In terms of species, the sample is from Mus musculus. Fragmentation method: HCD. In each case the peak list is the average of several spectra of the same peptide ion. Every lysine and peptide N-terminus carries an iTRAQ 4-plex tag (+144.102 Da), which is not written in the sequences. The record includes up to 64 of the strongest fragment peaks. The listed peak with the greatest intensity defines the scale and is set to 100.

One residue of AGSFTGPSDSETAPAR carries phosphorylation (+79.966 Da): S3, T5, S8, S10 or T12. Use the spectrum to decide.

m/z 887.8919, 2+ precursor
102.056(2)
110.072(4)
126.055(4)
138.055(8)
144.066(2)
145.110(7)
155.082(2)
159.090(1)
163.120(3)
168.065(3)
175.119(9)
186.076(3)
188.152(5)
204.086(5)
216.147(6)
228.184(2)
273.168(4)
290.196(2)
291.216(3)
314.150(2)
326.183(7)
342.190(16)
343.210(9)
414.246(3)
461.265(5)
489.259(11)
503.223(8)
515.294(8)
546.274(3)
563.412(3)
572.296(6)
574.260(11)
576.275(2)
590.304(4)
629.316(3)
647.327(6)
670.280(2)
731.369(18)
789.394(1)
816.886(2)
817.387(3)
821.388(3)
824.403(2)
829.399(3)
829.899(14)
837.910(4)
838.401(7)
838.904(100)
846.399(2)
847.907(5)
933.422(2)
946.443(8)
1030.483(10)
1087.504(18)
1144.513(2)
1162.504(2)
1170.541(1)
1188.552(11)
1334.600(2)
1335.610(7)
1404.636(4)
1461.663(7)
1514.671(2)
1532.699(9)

The site is S3, and the peptide is written AGS[Phospho]FTGPSDSETAPAR. For y_12 at 1188.552 and y_13 at 1335.610, S3 gives a match and placement on T5 gives none. Fits S3, not S8: y_10 at 1030.483, y_11 at 1087.504 and y_12 at 1188.552. ion(s): y_7 at 731.369, y_11 at 1087.504 and y_12 at 1188.552 | fits: S3 | does not fit: S10.

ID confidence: 99%
Fragment matches: y_1 = 175.119; y_3 = 343.210; y_4 = 414.246; y_5 = 515.294; y_7 = 731.369; y_8 = 846.399; y_9 = 933.422; y_10 = 1030.483; y_11 = 1087.504; y_12 = 1188.552; y_13 = 1335.610; b_1 = 216.147; b_2 = 273.168; y_3-NH3 = 326.183; y_12-H2O = 1170.541; y_14-H3PO4 = 1404.636; y_15-H3PO4 = 1461.663; b_3-H3PO4 = 342.190; b_4-H3PO4 = 489.259; b_5-H3PO4 = 590.304; b_5-H2O = 670.280; b_6-H3PO4 = 647.327; b_9-H3PO4 = 946.443; b_13-H3PO4 = 1334.600; a_1 = 188.152; prec-H3PO4²⁺ = 838.904; internal GP = 155.082; imm. E = 102.056; cleaved tag = 145.110